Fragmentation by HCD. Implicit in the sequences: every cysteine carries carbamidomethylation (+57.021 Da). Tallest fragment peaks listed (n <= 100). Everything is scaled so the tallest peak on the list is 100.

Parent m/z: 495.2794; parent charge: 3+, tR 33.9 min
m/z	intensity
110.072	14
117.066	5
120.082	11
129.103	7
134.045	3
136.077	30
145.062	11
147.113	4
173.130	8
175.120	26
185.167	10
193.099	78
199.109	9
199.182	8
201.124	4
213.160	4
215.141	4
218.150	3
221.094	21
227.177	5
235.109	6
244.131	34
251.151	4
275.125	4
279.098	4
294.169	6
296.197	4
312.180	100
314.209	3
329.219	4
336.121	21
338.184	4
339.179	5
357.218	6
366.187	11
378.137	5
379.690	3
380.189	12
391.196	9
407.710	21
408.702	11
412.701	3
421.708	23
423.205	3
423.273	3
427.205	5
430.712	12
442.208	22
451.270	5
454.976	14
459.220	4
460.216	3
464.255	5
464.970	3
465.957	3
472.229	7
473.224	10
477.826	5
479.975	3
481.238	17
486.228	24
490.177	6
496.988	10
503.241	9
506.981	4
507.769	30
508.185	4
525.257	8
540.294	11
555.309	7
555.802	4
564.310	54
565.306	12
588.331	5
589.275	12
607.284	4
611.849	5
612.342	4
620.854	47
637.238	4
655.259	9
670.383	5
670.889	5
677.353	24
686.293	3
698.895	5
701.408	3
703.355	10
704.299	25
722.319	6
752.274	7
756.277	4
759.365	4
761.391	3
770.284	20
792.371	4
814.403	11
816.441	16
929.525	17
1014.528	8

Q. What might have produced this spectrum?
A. SGVILSIHHLDHR (confidence 0.99)

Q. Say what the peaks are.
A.
175.120	y1
312.180	y2
427.205	y3
540.294	y4
677.353	y5
339.179	y5(2+)
814.403	y6
407.710	y6(2+)
464.255	y7(2+)
1014.528	y8
507.769	y8(2+)
564.310	y9(2+)
620.854	y10(2+)
670.383	y11(2+)
698.895	y12(2+)
145.062	b2
244.131	b3
357.218	b4
294.169	y2-H2O
555.309	y9-H2O(2+)
555.802	y9-NH3(2+)
611.849	y10-H2O(2+)
612.342	y10-NH3(2+)
117.066	a2
329.219	a4
296.197	int ILS-H2O
314.209	int ILS
338.184	int SIH
451.270	int LSIH
503.241	int HHLD
110.072	immonium H
670.889	y11(2+)+i

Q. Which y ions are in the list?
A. y1, y2, y3, y4, y5, y6, y7, y8, y9, y10, y11 and y12.